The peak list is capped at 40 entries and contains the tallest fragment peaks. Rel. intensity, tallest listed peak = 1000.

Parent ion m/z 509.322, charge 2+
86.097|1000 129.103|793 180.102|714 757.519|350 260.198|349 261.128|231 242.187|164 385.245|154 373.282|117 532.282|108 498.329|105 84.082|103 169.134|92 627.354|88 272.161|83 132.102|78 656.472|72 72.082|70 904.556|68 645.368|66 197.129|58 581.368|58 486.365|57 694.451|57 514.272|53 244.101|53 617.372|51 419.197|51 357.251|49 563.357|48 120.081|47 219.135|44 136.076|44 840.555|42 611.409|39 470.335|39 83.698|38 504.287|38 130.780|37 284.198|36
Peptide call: LM[Oxidation]TGLILKL (very high, 99%)
Mods: oxidation on M2; Elemental formula: C47H88N10O12S; Matched intensity: 62%; Backbone bonds with an ion: 8 of 8; Protein: Ammonium transporter Rh type A (RHAG, Q02094); Residues: 377-385; Taxon: Homo sapiens
Marked peaks:
132.102,y_1
260.198,y_2
373.282,y_3
486.365,y_4
656.472,y_6
757.519,y_7
904.556,y_8
261.128,b_2
419.197,b_4
532.282,b_5
645.368,b_6
242.187,y_2-H2O
840.555,y_8-CH4SO
197.129,b_2-CH4SO
514.272,b_5-H2O
581.368,b_6-CH4SO
627.354,b_6-H2O
694.451,b_7-CH4SO
504.287,a_5
617.372,a_6
272.161,internal TGL
284.198,internal GLI
385.245,internal TGLI
84.082,imm K-NH3
86.097,imm L/I

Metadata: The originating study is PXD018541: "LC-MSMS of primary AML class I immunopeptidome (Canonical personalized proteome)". The sample comes from Homo sapiens. The study sought tumor-specific antigens for an anti-leukemia vaccine by deep profiling of MHC class I-presented peptides from primary acute myeloid leukemia samples of 19 patients. Immunopeptidomes were searched against personalized canonical proteomes derived from each patient's RNA sequencing. One patient sample was expanded as a xenograft tumor in immunodeficient mice. Conditions of this sample: material: leukemic blasts; clinical group: acute myeloid leukemia; extract: MHC class I peptides. Keep in mind that nobody digested this sample with a protease before measuring it. Instrument used: Q Exactive HF.